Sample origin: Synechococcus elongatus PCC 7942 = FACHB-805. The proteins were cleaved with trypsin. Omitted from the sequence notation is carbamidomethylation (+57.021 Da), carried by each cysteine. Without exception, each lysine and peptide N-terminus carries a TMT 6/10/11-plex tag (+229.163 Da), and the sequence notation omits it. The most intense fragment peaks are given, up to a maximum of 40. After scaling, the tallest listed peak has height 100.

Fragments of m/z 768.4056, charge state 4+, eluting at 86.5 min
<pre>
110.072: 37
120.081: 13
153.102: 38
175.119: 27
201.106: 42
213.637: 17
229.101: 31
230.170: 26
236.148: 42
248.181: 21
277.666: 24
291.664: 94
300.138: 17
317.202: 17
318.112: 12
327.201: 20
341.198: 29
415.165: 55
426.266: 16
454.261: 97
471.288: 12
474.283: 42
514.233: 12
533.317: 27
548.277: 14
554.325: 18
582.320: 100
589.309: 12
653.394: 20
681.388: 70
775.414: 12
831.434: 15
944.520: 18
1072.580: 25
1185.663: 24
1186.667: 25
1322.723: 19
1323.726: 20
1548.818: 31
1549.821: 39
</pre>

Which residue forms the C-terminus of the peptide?
Arginine (R).

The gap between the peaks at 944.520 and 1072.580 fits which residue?
A gap of 128.060 fits glutamine (Q), residue mass 128.059.

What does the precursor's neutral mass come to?
Subtract 1.00728 from the m/z and multiply the result by 4: 3069.593 Da.

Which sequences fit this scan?
SHQVPMADVLTNPEHLQLLEDWLR - 99%

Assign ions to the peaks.
110.072 is imm H, 175.119 is y1, 201.106 is internal-PM-CO, 229.101 is internal-PM, 230.170 is whole tag, 291.664 is b3++, 300.138 is internal-PMA, 317.202 is b1, 318.112 is internal-MAD, 341.198 is b4++, 415.165 is internal-PMAD, 426.266 is a2, 454.261 is b2, 474.283 is y3, 514.233 is internal-PMADV, 548.277 is b8++, 554.325 is a3, 582.320 is b3, 589.309 is y4, 653.394 is a4, 681.388 is b4, 831.434 is y6, 944.520 is y7, 1072.580 is y8, 1185.663 is y9, 1186.667 is y9 isotope, 1322.723 is y10, 1323.726 is y10 isotope, 1548.818 is y12, 1549.821 is y12 isotope

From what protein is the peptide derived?
Probable phosphoketolase (Synpcc7942_2080, Q31LF9), residues 312 to 335.